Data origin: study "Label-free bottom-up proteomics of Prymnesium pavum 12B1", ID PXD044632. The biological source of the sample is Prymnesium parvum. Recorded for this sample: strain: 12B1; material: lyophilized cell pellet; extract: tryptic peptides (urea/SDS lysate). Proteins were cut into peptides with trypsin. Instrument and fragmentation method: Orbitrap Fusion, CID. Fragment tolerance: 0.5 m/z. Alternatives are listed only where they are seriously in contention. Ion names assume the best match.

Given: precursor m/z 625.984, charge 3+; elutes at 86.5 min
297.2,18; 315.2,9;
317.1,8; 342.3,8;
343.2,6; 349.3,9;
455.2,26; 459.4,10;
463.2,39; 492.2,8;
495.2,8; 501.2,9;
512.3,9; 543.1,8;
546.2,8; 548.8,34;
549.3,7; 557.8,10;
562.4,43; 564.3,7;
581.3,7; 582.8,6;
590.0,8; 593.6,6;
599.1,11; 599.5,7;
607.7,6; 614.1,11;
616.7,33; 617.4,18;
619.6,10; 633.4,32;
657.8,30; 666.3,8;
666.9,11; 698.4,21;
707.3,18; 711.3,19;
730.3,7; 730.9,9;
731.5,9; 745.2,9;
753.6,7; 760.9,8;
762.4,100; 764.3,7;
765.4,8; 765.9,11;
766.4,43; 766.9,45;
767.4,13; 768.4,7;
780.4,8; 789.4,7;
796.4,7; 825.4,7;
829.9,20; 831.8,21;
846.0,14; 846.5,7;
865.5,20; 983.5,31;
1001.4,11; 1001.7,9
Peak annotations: 317.1 y(6)^2+; 342.3 b(3); 349.3 y(3); 455.2 b(4); 463.2 y(4); 492.2 b(10)-H2O^2+; 495.2 b(5)-NH3; 501.2 b(10)^2+; 512.3 b(5); 546.2 y(10)^2+; 548.8 b(11)-H2O^2+; 557.8 b(11)^2+; 562.4 y(5); 590.0 y(11)^2+; 633.4 y(6); 657.8 b(13)^2+; 698.4 b(7); 707.3 b(14)^2+; 711.3 y(14)^2+; 762.4 y(7); 764.3 b(15)^2+; 829.9 b(16)^2+; 831.8 y(16)^2+; 865.5 b(17)^2+; 983.5 b(10)-H2O
Candidates, best first:
1) VNQIGSVSESIEAVNMAK (near certain)
Modifications: none
Formula: C78H134N22O29S
Theoretical neutral mass: 1874.9408 Da
Explained intensity: 55%
Cleavages seen: 14 of 17
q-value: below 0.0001
Observed mass: 1874.930 Da